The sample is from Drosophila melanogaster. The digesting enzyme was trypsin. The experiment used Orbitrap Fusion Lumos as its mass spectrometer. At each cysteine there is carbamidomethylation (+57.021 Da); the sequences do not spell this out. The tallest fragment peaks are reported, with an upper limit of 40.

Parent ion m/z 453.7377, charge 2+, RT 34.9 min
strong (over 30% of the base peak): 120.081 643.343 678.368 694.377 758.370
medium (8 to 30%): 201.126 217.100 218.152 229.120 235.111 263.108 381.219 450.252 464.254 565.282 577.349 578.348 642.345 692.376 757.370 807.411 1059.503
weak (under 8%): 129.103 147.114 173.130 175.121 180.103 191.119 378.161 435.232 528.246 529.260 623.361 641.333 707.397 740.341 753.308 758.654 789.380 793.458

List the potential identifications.
VELDFQR 98%

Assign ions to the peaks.
imm. F (120.081) | y1 (175.121) | a2 (201.126) | b2 (229.120) | y3 (450.252) | y4 (565.282) | y5 (678.368) | y6 (807.411)

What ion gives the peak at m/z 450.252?
Peak m/z 450.252 -> y3: the last 3 residues (FQR), charge 1+.

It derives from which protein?
Splicing factor 3A subunit 3 (noi, O46106), residues 212 to 218.

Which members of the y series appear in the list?
y1, y3, y4, y5 and y6.

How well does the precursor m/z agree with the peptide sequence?
The error is +0.2 ppm, given a calculated m/z of 453.7376.